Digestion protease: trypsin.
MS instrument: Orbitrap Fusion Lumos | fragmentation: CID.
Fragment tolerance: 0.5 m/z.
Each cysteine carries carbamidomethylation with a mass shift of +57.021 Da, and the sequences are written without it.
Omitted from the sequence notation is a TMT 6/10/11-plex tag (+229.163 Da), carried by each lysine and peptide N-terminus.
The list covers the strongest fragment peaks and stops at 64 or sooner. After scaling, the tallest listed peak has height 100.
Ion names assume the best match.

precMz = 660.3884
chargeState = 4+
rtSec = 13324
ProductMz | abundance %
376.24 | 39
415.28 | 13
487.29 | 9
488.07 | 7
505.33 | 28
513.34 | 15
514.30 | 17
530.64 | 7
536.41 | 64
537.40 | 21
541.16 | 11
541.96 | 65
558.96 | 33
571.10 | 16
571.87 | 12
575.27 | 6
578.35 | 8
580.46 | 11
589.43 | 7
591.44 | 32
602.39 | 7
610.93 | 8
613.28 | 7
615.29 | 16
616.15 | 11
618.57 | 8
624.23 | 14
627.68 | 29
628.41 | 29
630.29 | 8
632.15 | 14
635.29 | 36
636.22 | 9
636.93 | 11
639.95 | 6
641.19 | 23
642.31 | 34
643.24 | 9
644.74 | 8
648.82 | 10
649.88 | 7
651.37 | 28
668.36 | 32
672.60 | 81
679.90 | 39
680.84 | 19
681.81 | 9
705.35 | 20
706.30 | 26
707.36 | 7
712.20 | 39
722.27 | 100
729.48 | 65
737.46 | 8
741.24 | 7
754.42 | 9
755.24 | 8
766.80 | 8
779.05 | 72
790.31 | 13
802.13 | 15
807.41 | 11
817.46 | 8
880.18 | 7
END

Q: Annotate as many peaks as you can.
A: 376.24 [y1], 505.33 [y2], 668.36 [y3], 541.96 [y5(2+)], 591.44 [y6(2+)], 705.35 [y8(2+)], 589.43 [b3], 817.46 [b5], 558.96 [b8(2+)], 615.29 [b9(2+)], 679.90 [b10(2+)], 729.48 [b11(2+)], 779.05 [b12(2+)], 807.41 [b13(2+)], 487.29 [y2-18], 651.37 [y3-17]

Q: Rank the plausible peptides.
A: LFVDINQGLEVVGKYEK
Confidence: 0.99

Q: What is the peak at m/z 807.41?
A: The ion b13(2+) accounts for m/z 807.41: the first 13 residues (LFVDINQGLEVVG), charge 2+.

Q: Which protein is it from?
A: Inter alpha-trypsin inhibitor, heavy chain 4 (Itih4, F7EYF5), residues 769 to 785.

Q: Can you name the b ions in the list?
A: b3, b5, b8, b9, b10, b11, b12 and b13.